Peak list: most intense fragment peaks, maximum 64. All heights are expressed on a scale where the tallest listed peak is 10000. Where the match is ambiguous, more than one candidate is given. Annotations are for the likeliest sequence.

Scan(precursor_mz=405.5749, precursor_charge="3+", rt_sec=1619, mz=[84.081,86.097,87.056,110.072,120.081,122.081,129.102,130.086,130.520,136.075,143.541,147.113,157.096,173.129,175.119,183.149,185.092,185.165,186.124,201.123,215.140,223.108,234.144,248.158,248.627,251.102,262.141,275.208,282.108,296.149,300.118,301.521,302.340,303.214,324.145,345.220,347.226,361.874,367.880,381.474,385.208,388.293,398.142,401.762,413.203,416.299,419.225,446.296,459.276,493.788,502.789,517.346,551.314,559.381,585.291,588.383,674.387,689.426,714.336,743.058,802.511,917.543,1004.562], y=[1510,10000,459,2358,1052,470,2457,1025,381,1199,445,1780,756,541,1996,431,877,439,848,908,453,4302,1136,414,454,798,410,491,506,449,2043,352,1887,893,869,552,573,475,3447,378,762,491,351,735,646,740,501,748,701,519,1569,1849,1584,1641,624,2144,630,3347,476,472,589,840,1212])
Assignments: [(84.08, "immonium K-NH3"), (86.10, "immonium L/I"), (157.10, "int(PS-CO)"), (175.12, "y1"), (183.15, "a2"), (185.09, "int(PS)"), (215.14, "int(IT)"), (282.11, "int(PSD-H2O)"), (300.12, "int(PSD)"), (303.21, "y2"), (345.22, "y6(2+)"), (367.88, "y10(3+)"), (385.21, "a4"), (401.76, "y7(2+)"), (413.20, "b4"), (416.30, "y3"), (459.28, "y8(2+)"), (493.79, "y9-H2O(2+)"), (502.79, "y9(2+)"), (517.35, "y4"), (551.31, "y10(2+)"), (585.29, "int(PSDITA)"), (588.38, "y5"), (689.43, "y6"), (802.51, "y7"), (917.54, "y8"), (1004.56, "y9")]
Possible sequences: {"IPSDITATIKR": 0.99}
Modifications: none | Mass error: -0.1 ppm | Observed mass: 1213.703 Da

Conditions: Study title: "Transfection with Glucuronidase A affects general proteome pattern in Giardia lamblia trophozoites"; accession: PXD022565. Biological source: Giardia duodenalis assemblage B. Conditions of this sample: strain: WBC6; material: trophozoites; genotype: wild type (untransfected); medium: modified TYI-S-33. Enzymatic digestion was performed using trypsin. Acquired on Q Exactive HF with HCD.